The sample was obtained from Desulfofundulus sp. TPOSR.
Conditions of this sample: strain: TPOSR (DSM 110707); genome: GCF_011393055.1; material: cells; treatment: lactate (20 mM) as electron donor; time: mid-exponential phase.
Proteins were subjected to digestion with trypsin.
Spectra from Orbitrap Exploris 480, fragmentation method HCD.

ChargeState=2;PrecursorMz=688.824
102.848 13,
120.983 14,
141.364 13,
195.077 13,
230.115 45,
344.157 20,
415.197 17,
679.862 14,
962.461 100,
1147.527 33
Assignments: 962.461 is y9 | 230.115 is b2 +TQ | 344.157 is b3 +N | 415.197 is b4 +A
Possible sequences:
  TQNAPTSTGTENR - 0.80